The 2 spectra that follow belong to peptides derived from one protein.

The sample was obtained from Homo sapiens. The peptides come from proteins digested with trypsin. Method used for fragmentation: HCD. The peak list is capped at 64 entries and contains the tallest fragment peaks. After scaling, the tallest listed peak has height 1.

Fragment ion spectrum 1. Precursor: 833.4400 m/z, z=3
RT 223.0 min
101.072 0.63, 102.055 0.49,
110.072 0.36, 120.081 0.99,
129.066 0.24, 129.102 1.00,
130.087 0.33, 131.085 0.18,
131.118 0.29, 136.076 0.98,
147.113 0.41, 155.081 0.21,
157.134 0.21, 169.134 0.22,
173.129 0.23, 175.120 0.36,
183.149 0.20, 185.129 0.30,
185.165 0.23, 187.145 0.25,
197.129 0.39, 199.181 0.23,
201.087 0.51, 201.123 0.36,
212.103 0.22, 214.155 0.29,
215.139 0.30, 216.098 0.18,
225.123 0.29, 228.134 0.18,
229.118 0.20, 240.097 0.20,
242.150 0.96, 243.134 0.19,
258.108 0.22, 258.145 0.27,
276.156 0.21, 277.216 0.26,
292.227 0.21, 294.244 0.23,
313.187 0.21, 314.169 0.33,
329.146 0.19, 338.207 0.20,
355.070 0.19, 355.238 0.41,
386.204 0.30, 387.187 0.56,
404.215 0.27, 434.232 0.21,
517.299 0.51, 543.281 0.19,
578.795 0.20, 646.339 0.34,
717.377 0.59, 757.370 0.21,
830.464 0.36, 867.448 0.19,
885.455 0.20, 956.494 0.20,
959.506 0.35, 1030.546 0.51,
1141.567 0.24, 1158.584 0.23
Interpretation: QLLLSADSGAEAALQAELAEIQEK (confident)
Annotation:
ion	m/z
a(1)	101.072
E immonium	102.055
int(GA)	129.066
y(1)-H2O	129.102
y(1)-NH3	130.087
y(1)	147.113
int(AL-CO)	157.134
int(LS-CO)	173.129
int(AL)	185.129
int(AE)	201.087
int(LS)	201.123
a(2)	214.155
int(EL-CO)	215.139
int(SGA)	216.098
b(2)-NH3	225.123
int(QE-H2O)	240.097
b(2)	242.150
int(EL)	243.134
int(QE)	258.108
y(2)-H2O	258.145
y(2)	276.156
int(ALQ)	313.187
int(AEL)	314.169
int(QAE)	329.146
b(3)-NH3	338.207
b(3)	355.238
y(3)-H2O	386.204
y(3)-NH3	387.187
y(3)	404.215
y(4)	517.299
y(5)	646.339
y(6)	717.377
y(7)	830.464
b(9)-H2O	867.448
b(10)	956.494
y(8)	959.506
y(9)	1030.546
y(10)-NH3	1141.567

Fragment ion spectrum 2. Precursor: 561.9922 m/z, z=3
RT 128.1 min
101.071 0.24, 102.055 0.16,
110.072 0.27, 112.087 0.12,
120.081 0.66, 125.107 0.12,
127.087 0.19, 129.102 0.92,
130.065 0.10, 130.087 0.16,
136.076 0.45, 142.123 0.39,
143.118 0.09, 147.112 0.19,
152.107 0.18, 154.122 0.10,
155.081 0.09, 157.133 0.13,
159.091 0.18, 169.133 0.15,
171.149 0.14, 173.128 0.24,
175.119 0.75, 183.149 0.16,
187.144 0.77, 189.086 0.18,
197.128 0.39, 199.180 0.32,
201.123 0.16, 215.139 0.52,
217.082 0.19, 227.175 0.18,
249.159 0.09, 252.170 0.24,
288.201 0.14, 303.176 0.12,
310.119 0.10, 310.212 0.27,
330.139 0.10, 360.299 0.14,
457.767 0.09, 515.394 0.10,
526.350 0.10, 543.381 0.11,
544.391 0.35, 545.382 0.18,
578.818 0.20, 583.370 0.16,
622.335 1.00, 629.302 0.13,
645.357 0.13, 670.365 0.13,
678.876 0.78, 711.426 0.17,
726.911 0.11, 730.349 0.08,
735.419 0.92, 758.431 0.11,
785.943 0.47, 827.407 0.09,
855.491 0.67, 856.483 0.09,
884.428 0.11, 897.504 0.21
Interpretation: LTLLSNQWQGVIRR (confident)
Annotation:
ion	m/z
Q immonium	101.071
R-NH3 immonium	112.087
W immonium	159.091
int(LS-CO)	173.128
y(1)	175.119
a(2)	187.144
b(2)-H2O	197.128
int(LL-CO)	199.180
int(LS)	201.123
b(2)	215.139
int(LL)	227.175
b(3)-H2O	310.212
int(SNQ)	330.139
y(7) 2+	457.767
y(4)-NH3	526.350
y(9) 2+	578.818
y(5)-NH3	583.370
y(10) 2+	622.335
y(11)-NH3 2+	670.365
y(11) 2+	678.876
y(6)-NH3	711.426
y(12)-NH3 2+	726.911
y(12) 2+	735.419
y(13) 2+	785.943
y(7)-NH3	897.504

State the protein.
Nesprin-1 (SYNE1, Q8NF91).